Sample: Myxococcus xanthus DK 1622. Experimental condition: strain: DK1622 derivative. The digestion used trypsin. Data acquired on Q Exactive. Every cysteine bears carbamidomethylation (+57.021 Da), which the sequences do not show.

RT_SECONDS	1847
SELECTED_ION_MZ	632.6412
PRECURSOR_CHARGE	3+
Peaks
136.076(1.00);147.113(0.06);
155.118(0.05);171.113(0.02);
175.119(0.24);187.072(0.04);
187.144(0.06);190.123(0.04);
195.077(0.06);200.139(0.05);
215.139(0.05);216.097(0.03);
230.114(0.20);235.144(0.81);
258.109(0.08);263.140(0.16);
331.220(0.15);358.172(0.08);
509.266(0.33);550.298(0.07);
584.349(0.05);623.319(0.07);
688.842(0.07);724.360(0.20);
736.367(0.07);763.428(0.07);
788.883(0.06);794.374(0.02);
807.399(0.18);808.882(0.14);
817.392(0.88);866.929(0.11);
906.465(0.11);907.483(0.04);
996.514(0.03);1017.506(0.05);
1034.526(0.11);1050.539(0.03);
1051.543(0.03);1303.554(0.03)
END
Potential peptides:
#1 YVGEAMLDTMKPNDRR, almost certain, 99%
PTMs: none
Monoisotopic mass: 1894.9030 Da
Matched intensity: 73%
Bonds covered: 9 of 15
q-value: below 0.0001
Source protein: DUF4139 domain-containing protein (MXAN_0657, Q1DEJ8)
Protein's organism: Myxococcus xanthus
Order not shown by the fragments: L7-D8, T9-D14
Ions assigned: 175.119: y1, 331.220: y2, 509.266: y8^2+, 623.319: y10^2+, 688.842: y11^2+, 724.360: y12^2+, 788.883: y13^2+, 817.392: y14^2+, 866.929: y15^2+, 263.140: b2, 808.882: y14-17^2+, 235.144: a2, 187.072: internal GE, 258.109: internal GEA, 136.076: Imm-Y
Probably co-isolated: TQQVAADFIDR (2+), giving 230.114: b2, 358.172: b3, 550.298: y4, 807.399: y7, 906.465: y8, 1034.526: y9